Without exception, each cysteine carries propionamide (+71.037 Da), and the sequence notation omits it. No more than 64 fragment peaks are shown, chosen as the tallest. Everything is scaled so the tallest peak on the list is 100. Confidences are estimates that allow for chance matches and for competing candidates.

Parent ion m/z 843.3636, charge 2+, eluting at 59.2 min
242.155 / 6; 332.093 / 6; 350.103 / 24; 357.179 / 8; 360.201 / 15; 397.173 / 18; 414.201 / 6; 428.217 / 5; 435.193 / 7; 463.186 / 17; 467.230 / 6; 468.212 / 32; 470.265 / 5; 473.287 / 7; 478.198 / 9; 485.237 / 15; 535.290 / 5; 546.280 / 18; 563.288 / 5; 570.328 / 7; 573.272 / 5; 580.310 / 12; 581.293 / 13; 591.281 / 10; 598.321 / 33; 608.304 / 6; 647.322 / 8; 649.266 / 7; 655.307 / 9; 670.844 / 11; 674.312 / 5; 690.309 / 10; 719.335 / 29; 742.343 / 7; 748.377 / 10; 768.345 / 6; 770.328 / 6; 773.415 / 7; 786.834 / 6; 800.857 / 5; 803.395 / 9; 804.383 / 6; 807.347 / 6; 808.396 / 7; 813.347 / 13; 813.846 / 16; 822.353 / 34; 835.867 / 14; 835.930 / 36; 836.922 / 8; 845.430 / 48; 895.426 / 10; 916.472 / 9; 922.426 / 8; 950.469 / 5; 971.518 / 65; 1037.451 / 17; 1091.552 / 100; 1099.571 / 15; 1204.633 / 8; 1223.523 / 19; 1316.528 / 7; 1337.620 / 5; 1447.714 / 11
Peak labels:
ion	m/z
y4	360.201
y5 +I	473.287
y6 +C	647.322
y7 +T	748.377
y8 +C	922.426
y9 +D	1037.451
y10 +W	1223.523
b3 +DSM(+15.99)	350.103
b4 +I	463.186
b5 +W	649.266
b3-H2O	332.093
a4	435.193
Hits: {"DSM(+15.99)IWDCTCIGAGR": "firm, 99%"}
Mods: oxidation on M3
Formula: C68H108N20O24S3
Precursor mass error: +7.1 ppm
Bond coverage: 8 of 13
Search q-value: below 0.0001
Organism: Homo sapiens
Residues whose order the peaks leave open: D1-M3, G11-R14

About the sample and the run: Sample species: Homo sapiens. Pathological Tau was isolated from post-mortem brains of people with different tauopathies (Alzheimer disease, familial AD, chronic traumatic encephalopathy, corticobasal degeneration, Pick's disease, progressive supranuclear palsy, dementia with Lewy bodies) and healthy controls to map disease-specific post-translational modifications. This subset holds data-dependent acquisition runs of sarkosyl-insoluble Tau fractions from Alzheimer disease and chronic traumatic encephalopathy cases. Sample details: material: cerebral cortex; clinical group: Alzheimer disease; extract: sarkosyl-insoluble fraction. Digest: trypsin. The instrument was timsTOF Pro.